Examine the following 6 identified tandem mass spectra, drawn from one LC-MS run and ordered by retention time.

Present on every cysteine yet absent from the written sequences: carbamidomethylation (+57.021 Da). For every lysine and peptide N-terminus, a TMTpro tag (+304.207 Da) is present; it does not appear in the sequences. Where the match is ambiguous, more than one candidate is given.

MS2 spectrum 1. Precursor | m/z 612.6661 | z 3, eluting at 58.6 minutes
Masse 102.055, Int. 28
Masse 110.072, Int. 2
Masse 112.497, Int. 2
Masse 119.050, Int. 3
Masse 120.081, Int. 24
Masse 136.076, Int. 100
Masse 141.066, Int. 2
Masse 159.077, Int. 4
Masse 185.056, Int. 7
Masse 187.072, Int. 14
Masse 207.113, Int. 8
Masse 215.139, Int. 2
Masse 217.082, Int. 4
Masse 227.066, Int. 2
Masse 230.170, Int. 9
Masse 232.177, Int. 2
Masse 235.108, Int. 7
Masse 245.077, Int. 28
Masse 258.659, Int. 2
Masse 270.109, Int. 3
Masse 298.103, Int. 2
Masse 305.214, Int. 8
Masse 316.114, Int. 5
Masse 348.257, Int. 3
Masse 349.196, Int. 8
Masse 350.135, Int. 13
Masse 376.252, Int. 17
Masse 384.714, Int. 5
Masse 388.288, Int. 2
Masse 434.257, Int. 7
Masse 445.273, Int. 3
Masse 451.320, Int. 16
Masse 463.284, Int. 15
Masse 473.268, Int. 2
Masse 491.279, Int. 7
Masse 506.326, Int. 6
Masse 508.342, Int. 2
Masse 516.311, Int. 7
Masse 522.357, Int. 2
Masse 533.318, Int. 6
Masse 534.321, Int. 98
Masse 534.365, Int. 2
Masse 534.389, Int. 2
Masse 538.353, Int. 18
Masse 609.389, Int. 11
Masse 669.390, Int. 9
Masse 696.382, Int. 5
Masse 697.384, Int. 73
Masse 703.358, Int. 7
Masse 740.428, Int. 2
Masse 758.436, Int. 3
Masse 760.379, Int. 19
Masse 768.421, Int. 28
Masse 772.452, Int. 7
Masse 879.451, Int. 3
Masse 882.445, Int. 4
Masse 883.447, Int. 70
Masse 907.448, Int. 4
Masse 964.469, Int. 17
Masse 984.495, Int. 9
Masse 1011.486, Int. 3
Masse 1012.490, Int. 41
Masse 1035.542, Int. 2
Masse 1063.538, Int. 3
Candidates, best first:
1. EGPDGFGVYASK at M+1 | 99%
Modifications: only the fixed ones | Elemental formula: C71[13C]14H129N15[15N]4O25 | Calculated mass: 1833.9758 Da | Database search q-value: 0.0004 | Measured neutral mass: 1834.976 Da (M+1 peak)
Peak assignments: y1 = 451.32 | y2 = 538.35 | y3 = 609.39 | y4 = 772.45 | b1 = 434.26 | b2 = 491.28 | b4 = 703.36 | b5 = 760.38 | b6 = 907.45 | b7 = 964.47 | b8 = 1063.54 | b2-H2O = 473.27 | a2 = 463.28 | a6 = 879.45 | a8 = 1035.54 | int GPD = 270.11 | imm E = 102.06 | imm F = 120.08 | imm Y = 136.08 | tag ion = 305.21

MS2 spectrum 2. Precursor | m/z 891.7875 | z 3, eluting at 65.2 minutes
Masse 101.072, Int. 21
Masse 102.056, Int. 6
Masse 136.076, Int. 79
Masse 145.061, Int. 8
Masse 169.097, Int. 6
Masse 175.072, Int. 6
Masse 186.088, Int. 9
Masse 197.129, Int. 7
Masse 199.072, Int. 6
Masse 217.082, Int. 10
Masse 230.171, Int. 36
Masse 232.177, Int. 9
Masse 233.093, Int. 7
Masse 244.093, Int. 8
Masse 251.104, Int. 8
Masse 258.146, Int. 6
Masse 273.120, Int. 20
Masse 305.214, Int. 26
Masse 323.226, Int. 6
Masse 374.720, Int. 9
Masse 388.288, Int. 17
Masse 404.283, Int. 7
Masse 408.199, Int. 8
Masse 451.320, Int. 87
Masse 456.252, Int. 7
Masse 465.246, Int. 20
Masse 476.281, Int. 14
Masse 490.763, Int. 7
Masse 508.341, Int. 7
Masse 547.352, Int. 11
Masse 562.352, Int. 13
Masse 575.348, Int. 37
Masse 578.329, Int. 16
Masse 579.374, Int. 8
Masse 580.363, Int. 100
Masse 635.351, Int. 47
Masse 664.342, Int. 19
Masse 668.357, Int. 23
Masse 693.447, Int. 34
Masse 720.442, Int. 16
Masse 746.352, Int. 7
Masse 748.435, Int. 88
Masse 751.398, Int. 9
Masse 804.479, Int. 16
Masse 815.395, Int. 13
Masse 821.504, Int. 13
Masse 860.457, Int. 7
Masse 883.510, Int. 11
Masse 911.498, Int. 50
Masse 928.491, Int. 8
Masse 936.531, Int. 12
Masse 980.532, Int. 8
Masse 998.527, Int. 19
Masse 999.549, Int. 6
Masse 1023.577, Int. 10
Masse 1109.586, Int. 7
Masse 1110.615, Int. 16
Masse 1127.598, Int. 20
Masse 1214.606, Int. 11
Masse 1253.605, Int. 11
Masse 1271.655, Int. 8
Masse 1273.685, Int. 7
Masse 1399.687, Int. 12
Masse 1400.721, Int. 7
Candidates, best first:
1. CLGLYSESGQYSSDQIEK at M+1 | 99%
Modifications: only the fixed ones | Elemental formula: C103[13C]14H184N24[15N]4O40S | Calculated mass: 2671.3296 Da | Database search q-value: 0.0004 | Measured neutral mass: 2672.341 Da (M+1 peak)
Peak assignments: y1 = 451.32 | y2 = 580.36 | y3 = 693.45 | y4 = 821.50 | y5 = 936.53 | b1 = 465.25 | b2 = 578.33 | b3 = 635.35 | b4 = 748.44 | b5 = 911.50 | b6 = 998.53 | b8 = 1214.61 | b10 = 1399.69 | y2-H2O = 562.35 | y4-NH3 = 804.48 | a4 = 720.44 | int SG = 145.06 | int SS = 175.07 | int GQ = 186.09 | int SE-H2O = 199.07 | int SE = 217.08 | int YS-H2O = 233.09 | int DQ = 244.09 | int YS = 251.10 | int SGQ = 273.12 | imm Q = 101.07 | imm E = 102.06 | imm Y = 136.08 | tag ion = 305.21

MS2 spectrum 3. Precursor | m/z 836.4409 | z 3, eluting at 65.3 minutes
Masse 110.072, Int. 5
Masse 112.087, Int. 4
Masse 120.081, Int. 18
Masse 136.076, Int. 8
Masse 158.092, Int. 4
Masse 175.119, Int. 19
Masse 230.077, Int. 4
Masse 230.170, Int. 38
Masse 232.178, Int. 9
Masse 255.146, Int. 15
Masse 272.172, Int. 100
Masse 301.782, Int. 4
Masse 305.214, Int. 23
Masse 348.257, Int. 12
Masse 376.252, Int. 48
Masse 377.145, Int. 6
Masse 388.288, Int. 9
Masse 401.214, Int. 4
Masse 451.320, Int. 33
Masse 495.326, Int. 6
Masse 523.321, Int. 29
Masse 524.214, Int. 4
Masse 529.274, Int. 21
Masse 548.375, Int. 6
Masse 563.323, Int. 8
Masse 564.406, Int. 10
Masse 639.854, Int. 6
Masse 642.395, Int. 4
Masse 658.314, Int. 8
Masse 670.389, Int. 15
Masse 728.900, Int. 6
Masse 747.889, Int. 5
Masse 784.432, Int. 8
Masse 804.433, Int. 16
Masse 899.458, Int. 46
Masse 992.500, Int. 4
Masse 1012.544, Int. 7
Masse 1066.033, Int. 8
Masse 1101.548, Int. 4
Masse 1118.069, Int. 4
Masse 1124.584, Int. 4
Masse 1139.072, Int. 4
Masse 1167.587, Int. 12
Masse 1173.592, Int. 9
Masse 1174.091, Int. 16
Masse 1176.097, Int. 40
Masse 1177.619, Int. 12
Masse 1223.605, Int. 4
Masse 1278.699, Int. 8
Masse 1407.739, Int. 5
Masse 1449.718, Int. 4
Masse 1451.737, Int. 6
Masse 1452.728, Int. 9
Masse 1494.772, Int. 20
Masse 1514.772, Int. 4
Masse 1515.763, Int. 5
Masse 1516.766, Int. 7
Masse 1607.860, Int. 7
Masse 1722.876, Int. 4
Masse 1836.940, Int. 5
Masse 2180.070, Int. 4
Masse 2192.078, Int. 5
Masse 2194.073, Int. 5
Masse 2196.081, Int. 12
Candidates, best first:
1. AFFNDISETSKEQEPR at M+1 | 99%
Modifications: only the fixed ones | Elemental formula: C98[13C]14H174N24[15N]4O36 | Calculated mass: 2505.2997 Da | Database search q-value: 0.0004 | Measured neutral mass: 2506.301 Da (M+1 peak)
Peak assignments: y1 = 175.12 | y2 = 272.17 | y3 = 401.21 | y4 = 529.27 | y5 = 658.31 | y8 = 1278.70 | y8^2 = 639.85 | y9 = 1407.74 | y10 = 1494.77 | y10^2 = 747.89 | y11 = 1607.86 | y11^2 = 804.43 | y12 = 1722.88 | y13 = 1836.94 | y14^2 = 992.50 | y15^2 = 1066.03 | b1 = 376.25 | b2 = 523.32 | b3 = 670.39 | b4 = 784.43 | b5 = 899.46 | b6 = 1012.54 | b14^2 = 1118.07 | y1-NH3 = 158.09 | y2-NH3 = 255.15 | a1 = 348.26 | a2 = 495.33 | a3 = 642.40 | int ND = 230.08 | int FND = 377.15 | int FFND = 524.21 | imm R-NH3 = 112.09 | imm F = 120.08 | tag ion = 305.21

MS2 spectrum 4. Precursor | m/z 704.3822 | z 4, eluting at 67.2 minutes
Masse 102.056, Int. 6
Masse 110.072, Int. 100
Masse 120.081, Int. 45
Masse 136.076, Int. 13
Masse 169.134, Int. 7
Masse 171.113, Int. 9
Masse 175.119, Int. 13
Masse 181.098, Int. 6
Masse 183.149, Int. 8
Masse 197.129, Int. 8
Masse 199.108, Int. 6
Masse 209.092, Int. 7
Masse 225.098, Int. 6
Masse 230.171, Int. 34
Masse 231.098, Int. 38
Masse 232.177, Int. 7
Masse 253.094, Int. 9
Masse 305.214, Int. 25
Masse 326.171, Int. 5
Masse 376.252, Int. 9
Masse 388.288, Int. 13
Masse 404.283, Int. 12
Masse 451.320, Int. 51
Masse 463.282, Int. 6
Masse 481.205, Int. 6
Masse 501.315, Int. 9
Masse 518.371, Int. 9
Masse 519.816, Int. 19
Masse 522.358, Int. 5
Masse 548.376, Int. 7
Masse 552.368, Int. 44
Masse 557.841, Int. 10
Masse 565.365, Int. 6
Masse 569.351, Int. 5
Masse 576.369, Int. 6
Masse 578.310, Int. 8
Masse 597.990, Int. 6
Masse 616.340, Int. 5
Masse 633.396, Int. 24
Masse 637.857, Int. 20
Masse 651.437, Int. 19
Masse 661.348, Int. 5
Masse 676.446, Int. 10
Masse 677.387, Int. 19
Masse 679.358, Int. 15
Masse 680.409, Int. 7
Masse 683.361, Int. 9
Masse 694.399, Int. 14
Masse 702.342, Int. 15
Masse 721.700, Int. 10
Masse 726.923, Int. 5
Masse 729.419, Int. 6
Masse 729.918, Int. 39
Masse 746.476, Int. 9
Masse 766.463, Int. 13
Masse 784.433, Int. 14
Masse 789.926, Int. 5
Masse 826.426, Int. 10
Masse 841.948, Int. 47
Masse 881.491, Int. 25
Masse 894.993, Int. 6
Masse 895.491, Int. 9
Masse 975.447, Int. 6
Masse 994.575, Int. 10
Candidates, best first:
1. WKDVTDVDDHLDDVTK at M+1 | 99%
Modifications: only the fixed ones | Elemental formula: C106[13C]21H200N24[15N]6O40 | Calculated mass: 2812.5065 Da | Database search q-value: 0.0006 | Measured neutral mass: 2813.500 Da (M+1 peak)
Peak assignments: y1 = 451.32 | y2 = 552.37 | y3 = 651.44 | y4 = 766.46 | y5 = 881.49 | y6 = 994.58 | b3^2 = 519.82 | b4^2 = 569.35 | b6^2 = 677.39 | b7^2 = 726.92 | b8^2 = 784.43 | b9^2 = 841.95 | b12^3 = 683.36 | b13^3 = 721.70 | int DH-CO = 225.10 | int DH = 253.09 | int DDHL = 481.21 | imm H = 110.07 | tag ion = 305.21

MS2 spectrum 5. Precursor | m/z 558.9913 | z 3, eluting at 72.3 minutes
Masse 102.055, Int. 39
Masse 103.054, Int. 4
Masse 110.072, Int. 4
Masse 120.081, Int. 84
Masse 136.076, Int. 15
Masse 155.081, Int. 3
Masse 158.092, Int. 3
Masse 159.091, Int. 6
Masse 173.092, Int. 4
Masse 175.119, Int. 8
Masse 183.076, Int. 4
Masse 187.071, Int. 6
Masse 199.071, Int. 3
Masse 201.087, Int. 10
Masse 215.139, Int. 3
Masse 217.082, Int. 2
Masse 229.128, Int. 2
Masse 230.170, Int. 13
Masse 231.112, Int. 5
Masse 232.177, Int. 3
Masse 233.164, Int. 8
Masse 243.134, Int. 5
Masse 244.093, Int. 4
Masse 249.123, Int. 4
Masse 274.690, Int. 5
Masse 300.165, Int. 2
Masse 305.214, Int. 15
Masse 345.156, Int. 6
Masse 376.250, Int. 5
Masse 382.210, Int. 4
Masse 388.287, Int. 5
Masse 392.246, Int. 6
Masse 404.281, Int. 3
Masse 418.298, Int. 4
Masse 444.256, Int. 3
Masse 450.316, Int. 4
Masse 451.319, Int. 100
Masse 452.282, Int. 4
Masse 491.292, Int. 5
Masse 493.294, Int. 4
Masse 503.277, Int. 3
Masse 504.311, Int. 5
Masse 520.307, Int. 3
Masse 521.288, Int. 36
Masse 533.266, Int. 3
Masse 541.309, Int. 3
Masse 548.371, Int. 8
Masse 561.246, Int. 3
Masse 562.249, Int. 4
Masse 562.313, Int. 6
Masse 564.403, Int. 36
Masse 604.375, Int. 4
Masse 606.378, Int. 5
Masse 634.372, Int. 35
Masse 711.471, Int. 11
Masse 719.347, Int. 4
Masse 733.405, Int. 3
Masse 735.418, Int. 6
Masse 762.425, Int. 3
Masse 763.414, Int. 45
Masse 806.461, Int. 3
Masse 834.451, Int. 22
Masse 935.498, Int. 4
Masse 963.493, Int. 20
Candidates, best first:
1. SELEAEFIK at M+1 | 99%
Modifications: only the fixed ones | Elemental formula: C64[13C]14H126N12[15N]4O23 | Calculated mass: 1672.9533 Da | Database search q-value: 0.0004 | Measured neutral mass: 1673.952 Da (M+1 peak)
Peak assignments: y1 = 451.32 | y2 = 564.40 | y3 = 711.47 | b1 = 392.25 | b2 = 521.29 | b3 = 634.37 | b4 = 763.41 | b5 = 834.45 | b6 = 963.49 | b2-H2O = 503.28 | a2 = 493.29 | a3 = 606.38 | a4 = 735.42 | a5 = 806.46 | a6 = 935.50 | int EA-CO = 173.09 | int EA-H2O = 183.08 | int EA = 201.09 | int EL-CO = 215.14 | int EL = 243.13 | imm E = 102.06 | imm F = 120.08 | tag ion = 305.21

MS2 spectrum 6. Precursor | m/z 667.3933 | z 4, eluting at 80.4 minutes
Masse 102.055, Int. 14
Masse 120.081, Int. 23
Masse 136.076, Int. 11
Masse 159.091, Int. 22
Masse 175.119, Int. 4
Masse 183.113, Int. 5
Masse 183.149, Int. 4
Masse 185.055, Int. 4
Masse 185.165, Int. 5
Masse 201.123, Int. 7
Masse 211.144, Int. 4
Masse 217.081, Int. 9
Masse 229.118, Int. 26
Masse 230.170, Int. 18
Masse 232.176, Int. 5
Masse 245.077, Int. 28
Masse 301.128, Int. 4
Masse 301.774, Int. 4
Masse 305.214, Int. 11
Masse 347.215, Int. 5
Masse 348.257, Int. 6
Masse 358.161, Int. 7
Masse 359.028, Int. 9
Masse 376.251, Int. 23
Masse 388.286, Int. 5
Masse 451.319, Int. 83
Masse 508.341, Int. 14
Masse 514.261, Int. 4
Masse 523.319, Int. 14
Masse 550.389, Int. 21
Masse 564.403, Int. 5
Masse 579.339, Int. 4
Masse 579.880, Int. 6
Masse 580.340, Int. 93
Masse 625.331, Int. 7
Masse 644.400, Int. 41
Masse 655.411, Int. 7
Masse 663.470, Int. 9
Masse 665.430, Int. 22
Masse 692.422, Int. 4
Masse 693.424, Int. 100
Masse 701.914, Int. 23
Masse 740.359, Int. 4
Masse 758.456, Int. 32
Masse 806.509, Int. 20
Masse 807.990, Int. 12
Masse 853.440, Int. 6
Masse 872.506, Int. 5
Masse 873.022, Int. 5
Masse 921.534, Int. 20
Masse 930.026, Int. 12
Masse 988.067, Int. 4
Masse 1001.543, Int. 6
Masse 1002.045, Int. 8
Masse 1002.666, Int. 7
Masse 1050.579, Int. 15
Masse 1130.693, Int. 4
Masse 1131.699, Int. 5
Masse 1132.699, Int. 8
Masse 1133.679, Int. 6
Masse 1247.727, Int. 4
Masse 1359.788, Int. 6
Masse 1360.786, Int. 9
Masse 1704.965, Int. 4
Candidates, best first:
1. AFGIIDEVIDERPLELVK at M+2 | 99%
Modifications: only the fixed ones | Elemental formula: C110[13C]14H204N24[15N]4O35 | Calculated mass: 2663.5395 Da | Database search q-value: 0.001 | Measured neutral mass: 2665.544 Da (M+2 peak)
Peak assignments: y1 = 451.32 | y2 = 550.39 | y3 = 663.47 | y7^2 = 579.88 | y8^2 = 644.40 | y9^2 = 701.91 | y10^2 = 758.46 | y11^2 = 807.99 | y12^2 = 872.51 | y13^2 = 930.03 | b1 = 376.25 | b2 = 523.32 | b3 = 580.34 | b4 = 693.42 | b5 = 806.51 | b6 = 921.53 | b7 = 1050.58 | b15^2 = 1001.54 | a1 = 348.26 | a4 = 665.43 | int PL-CO = 183.15 | int ID-CO = 201.12 | int PL = 211.14 | int DE-CO = 217.08 | int ID = 229.12 | int DE = 245.08 | int IDE = 358.16 | int IDER = 514.26 | imm E = 102.06 | imm F = 120.08 | tag ion = 305.21 | b15^2+i = 1002.05

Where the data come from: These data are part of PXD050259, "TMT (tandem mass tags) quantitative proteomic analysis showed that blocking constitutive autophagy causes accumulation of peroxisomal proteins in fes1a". The sample was obtained from Arabidopsis thaliana. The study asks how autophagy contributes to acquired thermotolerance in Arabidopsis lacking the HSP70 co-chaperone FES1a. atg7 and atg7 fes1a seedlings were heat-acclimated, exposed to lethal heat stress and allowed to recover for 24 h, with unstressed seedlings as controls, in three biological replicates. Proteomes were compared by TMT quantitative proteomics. The sample: material: seedlings; medium: MS solid medium. Digestion of the proteins employed trypsin. Fragmentation by HCD; spectra measured on Q Exactive HF.